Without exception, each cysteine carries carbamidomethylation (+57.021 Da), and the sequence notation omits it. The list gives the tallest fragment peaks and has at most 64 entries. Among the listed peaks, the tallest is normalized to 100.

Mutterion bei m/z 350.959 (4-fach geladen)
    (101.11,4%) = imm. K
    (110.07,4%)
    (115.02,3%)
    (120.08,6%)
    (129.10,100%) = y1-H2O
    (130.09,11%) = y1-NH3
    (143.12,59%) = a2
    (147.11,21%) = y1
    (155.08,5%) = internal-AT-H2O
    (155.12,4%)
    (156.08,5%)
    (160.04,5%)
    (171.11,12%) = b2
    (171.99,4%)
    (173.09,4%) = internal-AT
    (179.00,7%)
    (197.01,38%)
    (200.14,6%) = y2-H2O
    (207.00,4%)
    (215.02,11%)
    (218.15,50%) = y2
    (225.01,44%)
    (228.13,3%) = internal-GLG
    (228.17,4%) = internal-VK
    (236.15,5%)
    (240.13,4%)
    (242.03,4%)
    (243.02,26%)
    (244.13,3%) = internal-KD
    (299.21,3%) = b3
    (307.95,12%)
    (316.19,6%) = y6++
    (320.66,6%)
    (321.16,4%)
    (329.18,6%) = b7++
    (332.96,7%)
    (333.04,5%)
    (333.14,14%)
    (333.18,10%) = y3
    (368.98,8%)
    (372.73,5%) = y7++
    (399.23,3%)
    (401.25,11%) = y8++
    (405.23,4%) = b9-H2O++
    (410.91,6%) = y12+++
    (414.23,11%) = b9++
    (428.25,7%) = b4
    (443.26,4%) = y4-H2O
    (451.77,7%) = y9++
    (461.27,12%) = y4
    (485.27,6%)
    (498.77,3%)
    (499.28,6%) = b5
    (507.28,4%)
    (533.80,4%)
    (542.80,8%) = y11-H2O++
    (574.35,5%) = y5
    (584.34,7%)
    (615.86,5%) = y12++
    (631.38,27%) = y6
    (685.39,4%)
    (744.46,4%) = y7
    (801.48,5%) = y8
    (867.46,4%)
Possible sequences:
#1 AVKEATGLGLKDAK (very high, 99%)
Modifications: none
Elemental formula: C61H109N17O20
Species: Staphylococcus aureus
Observed mass: 1399.807 Da

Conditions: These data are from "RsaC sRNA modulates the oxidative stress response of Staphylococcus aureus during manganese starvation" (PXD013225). The sample comes from Staphylococcus aureus. Proteolytic enzyme: trypsin.